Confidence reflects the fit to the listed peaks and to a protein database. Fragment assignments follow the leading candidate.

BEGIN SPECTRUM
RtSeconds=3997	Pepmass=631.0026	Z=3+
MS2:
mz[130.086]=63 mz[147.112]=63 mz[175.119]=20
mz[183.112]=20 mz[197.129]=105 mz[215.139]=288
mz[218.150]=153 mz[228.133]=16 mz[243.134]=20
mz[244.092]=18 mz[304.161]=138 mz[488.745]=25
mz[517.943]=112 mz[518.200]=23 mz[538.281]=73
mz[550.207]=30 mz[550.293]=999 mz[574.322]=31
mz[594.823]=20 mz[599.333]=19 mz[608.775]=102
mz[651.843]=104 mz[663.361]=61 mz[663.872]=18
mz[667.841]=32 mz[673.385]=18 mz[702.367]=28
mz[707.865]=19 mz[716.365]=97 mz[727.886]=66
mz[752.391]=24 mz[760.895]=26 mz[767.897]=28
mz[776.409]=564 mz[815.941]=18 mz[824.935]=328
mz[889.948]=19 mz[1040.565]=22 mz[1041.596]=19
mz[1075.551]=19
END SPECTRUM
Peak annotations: y1+ at 147.112, y2+ at 218.150, y5+ at 574.322, y6+ at 673.385, y11+ at 1040.565, y13++ at 663.361, y14++ at 727.886, y15++ at 776.409, y15+++ at 517.943, y16++ at 824.935, y16+++ at 550.293, b2+ at 243.134, y1-NH3+ at 130.086, y15-NH3++ at 767.897, a2+ at 215.139, internal IN at 228.133, internal NE at 244.092
Peptide matches: {"ELPPEERPAAGAVINEAK": "99%"}
Modified residues: none
Precursor mass error: +0.7 ppm
Share of listed intensity explained: 74%
Backbone bonds with an ion: 9 of 17
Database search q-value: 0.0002
From protein: Phenylalanine--tRNA ligase alpha subunit (pheS, P67037)
Order taken from the database: E1-L2, E6-R7, P8-A12, I14-E16

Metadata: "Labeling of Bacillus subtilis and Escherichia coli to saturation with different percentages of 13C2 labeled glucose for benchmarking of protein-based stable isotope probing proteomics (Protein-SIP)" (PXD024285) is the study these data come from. Species in the dataset: Escherichia coli and Bacillus subtilis subsp. subtilis 6051-HGW. Conditions of this sample: strain: K12; material: cells; medium: M9 minimal medium with glucose; treatment: glucose-2-13C labeling; dose: 0% 13C2 glucose (natural abundance). Proteins were subjected to digestion with trypsin. Instrument = Q Exactive Plus; fragmentation = HCD.